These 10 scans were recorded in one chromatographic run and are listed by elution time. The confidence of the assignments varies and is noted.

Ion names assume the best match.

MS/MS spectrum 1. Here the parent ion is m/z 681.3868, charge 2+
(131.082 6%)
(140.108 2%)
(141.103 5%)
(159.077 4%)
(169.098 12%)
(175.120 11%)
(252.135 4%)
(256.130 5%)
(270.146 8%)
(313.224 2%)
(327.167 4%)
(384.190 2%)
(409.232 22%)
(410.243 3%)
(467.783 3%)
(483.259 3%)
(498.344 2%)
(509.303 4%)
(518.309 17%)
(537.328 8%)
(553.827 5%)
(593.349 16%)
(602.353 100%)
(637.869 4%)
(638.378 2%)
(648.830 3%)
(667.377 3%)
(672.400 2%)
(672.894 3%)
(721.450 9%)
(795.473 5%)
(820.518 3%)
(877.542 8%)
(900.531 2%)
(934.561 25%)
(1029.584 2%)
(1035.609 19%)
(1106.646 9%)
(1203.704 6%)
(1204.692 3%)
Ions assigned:
y1 +R 175.120
y3 +PH 409.232
y4 +K 537.328
y5 +K(+56.03) 721.450
y6 +V 820.518
y7 +G 877.542
y8 +G 934.561
y8^2 467.783
y9 +T 1035.609
y9^2 518.309
y10 +A 1106.646
y10^2 553.827
y11 +P 1203.704
y11^2 602.353
y12^2 +A 637.869
b2 +SA 159.077
b3 +P 256.130
b4 +A 327.167
y9-H2O^2 509.303
y11-H2O^2 593.349
a2 131.082
int AP-CO 141.103
int AP 169.098
int PAT-H2O 252.135
int PAT 270.146
int K(+56.03)K 313.224
int PATGG 384.190
int PATGGV 483.259
Suggested sequence: SAPATGGVK(+56.03)KPHR
Probability: 0.65
Also possible: SAPATGGVKK(+56.03)PHR (0.20)

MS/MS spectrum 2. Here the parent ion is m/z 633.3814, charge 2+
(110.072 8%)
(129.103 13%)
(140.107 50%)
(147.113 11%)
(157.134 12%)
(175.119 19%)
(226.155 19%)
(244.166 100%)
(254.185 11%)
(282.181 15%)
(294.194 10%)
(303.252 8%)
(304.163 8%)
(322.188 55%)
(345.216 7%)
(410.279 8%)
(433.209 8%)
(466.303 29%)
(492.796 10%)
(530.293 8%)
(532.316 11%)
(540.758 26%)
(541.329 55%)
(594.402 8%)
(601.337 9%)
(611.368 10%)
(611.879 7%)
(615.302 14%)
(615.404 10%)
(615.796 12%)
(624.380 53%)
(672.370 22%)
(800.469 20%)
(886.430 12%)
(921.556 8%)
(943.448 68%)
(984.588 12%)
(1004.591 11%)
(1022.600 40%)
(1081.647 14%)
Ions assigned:
y1 +K 147.113
y2 +P 244.166
y3 +T 345.216
y6 +GGA 530.293
y7 +A 601.337
y8 +A 672.370
y9 +K 800.469
y10 +K(+56.03) 984.588
y10^2 492.796
y11 +P 1081.647
y11^2 541.329
b2 +K(+56.03)P 282.181
b3 +K(+56.03) 466.303
b4 +K 594.402
b9 921.556
b10 +T 1022.600
y1-H2O 129.103
y2-H2O 226.155
y11-H2O^2 532.316
b10-H2O 1004.591
a1 157.134
a2 254.185
prec-H2O^2 624.380
int PK(+56.03)K 410.279
Suggested sequence: K(+56.03)PK(+56.03)KAAGGATPK
Probability: 0.85
Mods: propionylation on K1 and propionylation on K3
Calculated mass: 1264.7503 Da
Share of listed intensity explained: 61%
Organism: Homo sapiens

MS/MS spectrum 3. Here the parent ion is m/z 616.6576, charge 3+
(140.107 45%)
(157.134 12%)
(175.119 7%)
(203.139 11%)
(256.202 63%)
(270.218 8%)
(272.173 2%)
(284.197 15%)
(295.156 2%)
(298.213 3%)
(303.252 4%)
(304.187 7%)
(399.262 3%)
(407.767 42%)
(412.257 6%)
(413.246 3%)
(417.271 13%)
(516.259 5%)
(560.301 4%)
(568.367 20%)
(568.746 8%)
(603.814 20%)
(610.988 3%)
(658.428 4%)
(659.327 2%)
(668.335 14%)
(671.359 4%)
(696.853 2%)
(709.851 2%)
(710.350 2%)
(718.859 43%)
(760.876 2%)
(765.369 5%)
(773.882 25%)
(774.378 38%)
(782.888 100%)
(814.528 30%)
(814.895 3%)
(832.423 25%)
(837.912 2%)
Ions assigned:
y1 +R 175.119
y11^2 560.301
y12^2 +S 603.814
y13^2 +E 668.335
y14^2 +T 718.859
y15^2 +Q 782.888
y16^2 +V 832.423
b2 +K(+56.03)V 284.197
b3 +Q 412.257
y6-NH3 671.359
y13-H2O^2 659.327
y14-NH3^2 710.350
y15-H2O^2 773.882
y15-NH3^2 774.378
a1 157.134
a2 256.202
prec-NH3^3 610.988
Suggested sequence: K(+56.03)VQTESSTGSVGSNRVR
Probability: 0.90
Mods: propionylation on K1
Calculated mass: 1846.9497 Da
Share of listed intensity explained: 63%
Organism: Homo sapiens

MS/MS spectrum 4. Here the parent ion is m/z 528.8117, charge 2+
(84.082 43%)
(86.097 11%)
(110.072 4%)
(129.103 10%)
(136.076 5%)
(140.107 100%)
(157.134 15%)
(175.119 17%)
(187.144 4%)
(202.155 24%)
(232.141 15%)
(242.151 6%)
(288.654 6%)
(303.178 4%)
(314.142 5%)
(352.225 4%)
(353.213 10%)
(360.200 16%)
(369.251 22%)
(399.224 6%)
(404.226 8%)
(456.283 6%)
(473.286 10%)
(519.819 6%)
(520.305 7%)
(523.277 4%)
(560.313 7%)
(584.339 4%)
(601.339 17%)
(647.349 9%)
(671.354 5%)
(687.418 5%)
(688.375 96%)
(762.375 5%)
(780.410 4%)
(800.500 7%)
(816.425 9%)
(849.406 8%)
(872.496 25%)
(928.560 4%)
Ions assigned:
y1 +R 175.119
y2 +G 232.141
y3 +Q 360.200
y4 +I 473.286
y5 +Q 601.339
y6 +S 688.375
y7 +K(+56.03) 872.496
b2 +K(+56.03)K(+56.03) 369.251
b3 +S 456.283
b4 +Q 584.339
y6-NH3 671.354
b2-NH3 352.225
a1 157.134
prec-NH3^2 520.305
int QI 242.151
immonium L/I 86.097
Suggested sequence: K(+56.03)K(+56.03)SQIQGR
Probability: 0.65
Also possible: (+56.03)-KK(+56.03)SQIQGR (0.25)
Organism: Homo sapiens

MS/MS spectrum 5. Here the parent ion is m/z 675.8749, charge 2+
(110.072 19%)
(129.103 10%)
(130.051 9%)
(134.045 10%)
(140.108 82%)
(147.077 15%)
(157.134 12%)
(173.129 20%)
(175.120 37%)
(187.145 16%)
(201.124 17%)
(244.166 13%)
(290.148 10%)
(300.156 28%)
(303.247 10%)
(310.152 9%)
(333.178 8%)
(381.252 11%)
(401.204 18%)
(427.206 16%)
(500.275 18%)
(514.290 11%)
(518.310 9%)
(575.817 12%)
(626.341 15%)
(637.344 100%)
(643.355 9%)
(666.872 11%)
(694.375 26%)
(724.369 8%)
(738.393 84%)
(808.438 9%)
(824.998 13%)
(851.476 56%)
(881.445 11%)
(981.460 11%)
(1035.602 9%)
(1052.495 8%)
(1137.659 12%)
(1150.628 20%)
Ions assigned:
y1 +R 175.120
y2 +D 290.148
y3 +H 427.206
y5 +PI 637.344
y6 +T 738.393
y7 +L 851.476
y8 +K(+56.03) 1035.602
y9 +D 1150.628
y9^2 575.817
y10^2 +T 626.341
b2 +VT 201.124
b4 +DK(+56.03) 500.275
a2 173.129
prec-H2O^2 666.872
int DK(+56.03) 300.156
int TDK(+56.03) 401.204
int TDK(+56.03)L 514.290
immonium H 110.072
Suggested sequence: VTDK(+56.03)LTPIHDR
Probability: 0.90
Mods: propionylation on K4
Calculated mass: 1349.7303 Da
Share of listed intensity explained: 61%
Organism: Homo sapiens

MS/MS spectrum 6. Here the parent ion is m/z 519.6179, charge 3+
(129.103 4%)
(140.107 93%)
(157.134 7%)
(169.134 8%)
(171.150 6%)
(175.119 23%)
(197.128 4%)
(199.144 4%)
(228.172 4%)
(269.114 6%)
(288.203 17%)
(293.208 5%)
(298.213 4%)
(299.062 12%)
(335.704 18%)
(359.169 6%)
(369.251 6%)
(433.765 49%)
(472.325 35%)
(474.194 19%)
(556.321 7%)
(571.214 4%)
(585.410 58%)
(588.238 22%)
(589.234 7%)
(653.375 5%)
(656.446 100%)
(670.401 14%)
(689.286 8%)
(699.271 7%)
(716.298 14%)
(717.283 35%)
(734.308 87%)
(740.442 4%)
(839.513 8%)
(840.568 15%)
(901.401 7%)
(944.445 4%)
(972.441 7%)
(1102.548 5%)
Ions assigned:
y1 +R 175.119
y2 +L 288.203
y4 +LA 472.325
y5 +L 585.410
y5^2 293.208
y6 +A 656.446
b9 901.401
b10 +A 972.441
a10 944.445
int ALL 298.213
int ALLA 369.251
Suggested sequence: EVGEDSGARALLALR
Probability: 0.60

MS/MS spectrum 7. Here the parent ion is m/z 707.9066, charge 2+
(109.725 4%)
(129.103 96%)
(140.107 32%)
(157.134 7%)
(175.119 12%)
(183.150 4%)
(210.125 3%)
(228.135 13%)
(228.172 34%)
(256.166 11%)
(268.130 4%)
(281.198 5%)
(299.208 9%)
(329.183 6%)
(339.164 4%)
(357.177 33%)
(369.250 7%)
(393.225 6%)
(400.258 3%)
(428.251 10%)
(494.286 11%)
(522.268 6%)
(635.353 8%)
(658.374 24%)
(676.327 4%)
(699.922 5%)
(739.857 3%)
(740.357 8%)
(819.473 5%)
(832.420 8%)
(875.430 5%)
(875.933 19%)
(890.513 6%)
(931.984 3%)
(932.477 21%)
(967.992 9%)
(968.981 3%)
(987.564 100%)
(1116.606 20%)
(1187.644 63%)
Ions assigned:
y1 +R 175.119
y3 +AF 393.225
y4 +E 522.268
y5 +I 635.353
y6 +K(+56.03) 819.473
y7 +A 890.513
y8 +P 987.564
y8^2 494.286
y9 +E 1116.606
y10 +A 1187.644
y11^2 +K 658.374
b2 +VK 228.172
b3 +A 299.208
b4 +E 428.251
b3-H2O 281.198
a4 400.258
int AK(+56.03) 256.166
int KAE 329.183
int AK(+56.03)I 369.250
Suggested sequence: VKAEPAK(+56.03)IEAFR
Probability: 0.90
Mods: propionylation on K7
Calculated mass: 1413.7980 Da
Share of listed intensity explained: 54%
Organism: Homo sapiens

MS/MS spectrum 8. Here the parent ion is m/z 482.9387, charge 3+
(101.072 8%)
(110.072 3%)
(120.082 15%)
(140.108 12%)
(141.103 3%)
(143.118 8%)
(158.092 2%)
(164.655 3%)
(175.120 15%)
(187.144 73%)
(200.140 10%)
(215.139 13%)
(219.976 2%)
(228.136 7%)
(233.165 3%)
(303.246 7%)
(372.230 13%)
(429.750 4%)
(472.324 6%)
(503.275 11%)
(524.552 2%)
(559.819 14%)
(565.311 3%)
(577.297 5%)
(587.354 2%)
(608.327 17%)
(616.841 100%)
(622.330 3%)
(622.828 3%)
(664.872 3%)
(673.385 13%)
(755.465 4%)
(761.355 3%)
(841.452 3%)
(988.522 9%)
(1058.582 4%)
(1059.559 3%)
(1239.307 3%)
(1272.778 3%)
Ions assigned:
y1 +R 175.120
y3 +LK(+56.03) 472.324
y4 +D 587.354
y5^2 +R 372.230
y7^2 +FD 503.275
y8^2 +I 559.819
y9^2 +N 616.841
y10^2 +L 673.385
b2 +TL 215.139
y1-NH3 158.092
y6-NH3 841.452
y7-NH3 988.522
y9-NH3^2 608.327
y10-NH3^2 664.872
a2 187.144
int LN-CO 200.140
int LN 228.136
immonium F 120.082
Suggested sequence: TLNIFDRDLK(+56.03)R
Probability: 0.90
Mods: propionylation on K10
Calculated mass: 1445.7991 Da
Share of listed intensity explained: 78%
Organism: Homo sapiens

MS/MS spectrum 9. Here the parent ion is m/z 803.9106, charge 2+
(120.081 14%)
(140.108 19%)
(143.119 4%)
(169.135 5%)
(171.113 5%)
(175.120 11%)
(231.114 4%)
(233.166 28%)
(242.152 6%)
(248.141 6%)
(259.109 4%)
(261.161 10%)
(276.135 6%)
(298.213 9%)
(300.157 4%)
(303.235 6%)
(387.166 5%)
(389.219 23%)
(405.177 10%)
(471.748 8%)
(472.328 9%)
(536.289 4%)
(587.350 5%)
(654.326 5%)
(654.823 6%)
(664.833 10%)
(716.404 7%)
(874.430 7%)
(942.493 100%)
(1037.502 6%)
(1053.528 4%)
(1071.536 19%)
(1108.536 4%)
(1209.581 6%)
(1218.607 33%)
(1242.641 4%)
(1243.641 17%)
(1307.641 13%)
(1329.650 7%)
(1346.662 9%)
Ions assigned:
y1 +R 175.120
y3 +IK(+56.03) 472.328
y4 +D 587.350
y5 +E 716.404
y7 +PE 942.493
y7^2 471.748
y8 +E 1071.536
y9 +F 1218.607
y10 +Q 1346.662
b2 +FI 261.161
b3 +Q 389.219
b4 +F 536.289
y8-H2O 1053.528
y10-NH3 1329.650
y10-H2O^2 664.833
a2 233.166
int IQ 242.152
int QF-CO 248.141
int QF 276.135
int IK(+56.03) 298.213
int QFE-H2O 387.166
int QFE 405.177
immonium F 120.081
Suggested sequence: FIQFEPEEDIK(+56.03)R
Probability: 0.90
Mods: propionylation on K11
Calculated mass: 1605.8039 Da
Share of listed intensity explained: 74%
Organism: Homo sapiens

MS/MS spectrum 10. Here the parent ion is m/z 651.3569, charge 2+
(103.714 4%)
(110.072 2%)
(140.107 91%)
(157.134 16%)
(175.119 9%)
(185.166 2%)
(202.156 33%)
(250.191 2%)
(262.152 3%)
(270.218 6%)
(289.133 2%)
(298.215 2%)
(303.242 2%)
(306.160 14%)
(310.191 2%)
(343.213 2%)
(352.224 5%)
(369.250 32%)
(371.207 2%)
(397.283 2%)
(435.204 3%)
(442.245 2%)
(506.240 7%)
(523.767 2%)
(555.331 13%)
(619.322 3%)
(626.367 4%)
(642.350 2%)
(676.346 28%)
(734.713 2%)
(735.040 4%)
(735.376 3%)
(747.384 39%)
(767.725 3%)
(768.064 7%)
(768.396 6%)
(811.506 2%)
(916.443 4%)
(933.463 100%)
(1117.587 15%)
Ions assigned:
y1 +R 175.119
y2 +M 306.160
y3 +E 435.204
y4 +A 506.240
y5 +L 619.322
y6 +G 676.346
y7 +A 747.384
y8 +W 933.463
y9 +K(+56.03) 1117.587
b2 +K(+56.03)K(+56.03) 369.250
b3 +W 555.331
b4 +A 626.367
y2-NH3 289.133
y8-NH3 916.443
b2-NH3 352.224
a1 157.134
prec-H2O^2 642.350
int K(+56.03)W-CO 343.213
int K(+56.03)W 371.207
int K(+56.03)WA 442.245
Suggested sequence: K(+56.03)K(+56.03)WAGLAEMR
Probability: 0.75
Also possible: (+56.03)-KK(+56.03)WAGLAEMR (0.10)
Organism: Homo sapiens

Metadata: The material is from Homo sapiens. Sample details: strain: U2OS; material: cells (histone gel bands from total extract). Digestion was done with trypsin. Note that the data were acquired on Q Exactive HF with HCD fragmentation.